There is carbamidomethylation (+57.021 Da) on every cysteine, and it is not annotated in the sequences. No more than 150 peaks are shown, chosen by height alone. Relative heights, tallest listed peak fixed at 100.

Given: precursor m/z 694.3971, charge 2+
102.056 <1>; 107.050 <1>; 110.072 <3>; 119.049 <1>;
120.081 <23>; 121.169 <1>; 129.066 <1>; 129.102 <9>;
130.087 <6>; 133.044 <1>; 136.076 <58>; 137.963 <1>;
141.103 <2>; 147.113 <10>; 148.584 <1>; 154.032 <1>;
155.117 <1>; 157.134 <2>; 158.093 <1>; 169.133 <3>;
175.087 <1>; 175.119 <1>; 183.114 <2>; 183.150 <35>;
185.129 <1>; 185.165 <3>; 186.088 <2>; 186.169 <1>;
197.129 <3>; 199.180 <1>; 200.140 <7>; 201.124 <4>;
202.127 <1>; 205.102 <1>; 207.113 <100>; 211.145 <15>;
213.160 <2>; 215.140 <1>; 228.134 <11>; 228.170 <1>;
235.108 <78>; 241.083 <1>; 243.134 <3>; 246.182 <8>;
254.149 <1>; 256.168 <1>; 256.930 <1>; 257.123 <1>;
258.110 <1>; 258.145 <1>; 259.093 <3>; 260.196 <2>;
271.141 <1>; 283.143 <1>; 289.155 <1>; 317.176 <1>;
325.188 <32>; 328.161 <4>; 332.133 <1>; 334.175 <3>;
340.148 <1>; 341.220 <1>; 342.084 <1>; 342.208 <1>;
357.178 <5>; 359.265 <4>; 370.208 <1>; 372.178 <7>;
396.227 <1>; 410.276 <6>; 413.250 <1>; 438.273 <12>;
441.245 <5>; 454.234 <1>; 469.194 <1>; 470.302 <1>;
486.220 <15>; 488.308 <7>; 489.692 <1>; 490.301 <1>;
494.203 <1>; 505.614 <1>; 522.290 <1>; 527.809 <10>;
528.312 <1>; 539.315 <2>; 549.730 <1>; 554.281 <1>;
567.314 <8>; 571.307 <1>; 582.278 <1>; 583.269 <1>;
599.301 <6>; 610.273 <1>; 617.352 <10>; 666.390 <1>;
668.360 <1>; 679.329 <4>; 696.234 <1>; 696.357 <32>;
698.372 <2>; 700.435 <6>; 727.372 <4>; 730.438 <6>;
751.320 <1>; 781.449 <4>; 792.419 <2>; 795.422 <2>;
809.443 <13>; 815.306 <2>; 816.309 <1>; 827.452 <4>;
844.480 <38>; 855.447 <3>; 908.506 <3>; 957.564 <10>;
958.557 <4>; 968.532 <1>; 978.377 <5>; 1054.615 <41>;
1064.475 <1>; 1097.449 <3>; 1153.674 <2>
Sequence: AYVPINIEEIVK
Assignment confidence: 0.99
Other possibilities: nothing close
Molecular formula: C65H106N14O19
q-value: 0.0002
Protein match: Iron compound ABC transporter periplasmic iron compound-binding protein (TPE_0067, S5ZRD8)
Order not shown by the fragments: A1-Y2
Fragment matches:
* 102.056 = immonium E
* 129.102 = y1-H2O
* 130.087 = y1-NH3
* 136.076 = immonium Y
* 147.113 = y1
* 169.133 = internal VP-CO
* 183.150 = internal PI-CO
* 185.165 = internal IV-CO
* 186.169 = internal IV-CO iso1
* 197.129 = internal VP
* 200.140 = internal IN-CO
* 207.113 = a2
* 211.145 = internal PI
* 213.160 = internal IV
* 215.140 = internal IE-CO
* 228.134 = internal IN
* 228.170 = y2-H2O
* 235.108 = b2
* 241.083 = internal EE-H2O
* 243.134 = internal IE
* 246.182 = y2
* 259.093 = internal EE
* 325.188 = internal PIN
* 334.175 = b3
* 341.220 = internal INI
* 357.178 = internal NIE
* 359.265 = y3
* 372.178 = internal IEE
* 438.273 = internal PINI
* 470.302 = y4-H2O
* 486.220 = internal NIEE
* 488.308 = y4
* 527.809 = y9++
* 528.312 = y9++ iso1
* 567.314 = internal PINIE
* 617.352 = y5
* 696.357 = internal PINIEE
* 730.438 = y6
* 827.452 = y7-NH3
* 844.480 = y7
* 957.564 = y8
* 1054.615 = y9
* 1153.674 = y10

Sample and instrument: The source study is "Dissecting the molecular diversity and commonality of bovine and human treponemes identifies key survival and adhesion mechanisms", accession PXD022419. The sample: organism: Treponema pedis; material: cell pellet. Digestion: trypsin. The instrument used was Q Exactive.